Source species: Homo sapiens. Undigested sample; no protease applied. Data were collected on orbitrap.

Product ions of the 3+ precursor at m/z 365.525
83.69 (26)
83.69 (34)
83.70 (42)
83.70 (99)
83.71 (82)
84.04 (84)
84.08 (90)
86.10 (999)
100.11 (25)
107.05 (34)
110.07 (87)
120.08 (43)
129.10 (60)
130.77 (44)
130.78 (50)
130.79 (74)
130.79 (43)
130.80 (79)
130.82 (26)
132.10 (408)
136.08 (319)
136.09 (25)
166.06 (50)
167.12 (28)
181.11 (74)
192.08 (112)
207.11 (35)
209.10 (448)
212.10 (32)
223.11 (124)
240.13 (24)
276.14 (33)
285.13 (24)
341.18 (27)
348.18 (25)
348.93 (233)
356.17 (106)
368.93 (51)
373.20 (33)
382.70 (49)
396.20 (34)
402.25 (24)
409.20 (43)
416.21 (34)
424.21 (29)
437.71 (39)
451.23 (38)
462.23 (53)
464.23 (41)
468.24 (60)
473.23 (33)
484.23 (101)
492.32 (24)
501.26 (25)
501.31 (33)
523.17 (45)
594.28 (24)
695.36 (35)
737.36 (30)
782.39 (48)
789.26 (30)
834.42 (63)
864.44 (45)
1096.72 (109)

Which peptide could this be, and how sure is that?
AHFQKSYTL (95%)

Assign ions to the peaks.
132.10 (y1 +L); 209.10 (b2 +AH); 356.17 (b3 +F); 484.23 (b4 +Q); 341.18 (b6-H2O²⁺); 473.23 (b8-H2O²⁺); 181.11 (a2); 276.14 (internal FQ); 285.13 (internal HF); 84.04 (imm(Q-NH3)); 84.08 (imm(K-NH3)); 86.10 (imm(L/I)); 110.07 (imm(H)); 120.08 (imm(F)); 136.08 (imm(Y))

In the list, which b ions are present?
b2, b3 and b4.

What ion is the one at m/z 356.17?
You are looking at b3 at m/z 356.17, which corresponds to the first 3 residues (AHF), charge 1+.

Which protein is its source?
Intraflagellar transport protein 27 homolog (IFT27, Q9BW83), residues 30 to 38.